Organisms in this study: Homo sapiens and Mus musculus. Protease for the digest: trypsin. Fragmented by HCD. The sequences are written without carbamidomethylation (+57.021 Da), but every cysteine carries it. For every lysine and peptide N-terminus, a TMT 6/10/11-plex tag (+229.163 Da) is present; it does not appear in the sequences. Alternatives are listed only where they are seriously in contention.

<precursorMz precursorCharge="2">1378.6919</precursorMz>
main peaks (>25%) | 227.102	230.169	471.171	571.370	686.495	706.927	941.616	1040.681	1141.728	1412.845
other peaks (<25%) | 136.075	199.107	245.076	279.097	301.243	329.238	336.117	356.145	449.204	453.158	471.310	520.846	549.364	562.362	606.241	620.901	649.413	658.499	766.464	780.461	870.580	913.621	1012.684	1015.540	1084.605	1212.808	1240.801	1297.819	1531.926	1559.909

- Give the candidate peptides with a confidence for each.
  1. VKPSAVTVGDFPEEDYGLDEM | very high

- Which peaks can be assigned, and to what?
  279.097 is y2; 329.238 is b1; 686.495 is b2; 870.580 is b4; 941.616 is b5; 1040.681 is b6; 1141.728 is b7; 1240.801 is b8; 1297.819 is b9; 1412.845 is b10; 706.927 is b10(2+); 1559.909 is b11; 780.461 is b11(2+); 1015.540 is b15(2+); 301.243 is a1; 658.499 is a2; 913.621 is a5; 1012.684 is a6; 1212.808 is a8; 1531.926 is a11; 199.107 is internal-PE-CO; 227.102 is internal-PE; 245.076 is internal-ED; 336.117 is internal-DYG; 356.145 is internal-PEE; 449.204 is internal-DYGL; 471.171 is internal-PEED; 136.075 is imm. Y; 230.169 is whole tag

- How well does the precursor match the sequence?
  That is an error of +0.9 ppm, since the calculated m/z is 1378.6907.

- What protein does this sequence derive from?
  Tubulin-folding cofactor B (Tbcb, Q9D1E6, Mus musculus), residues 224 to 244.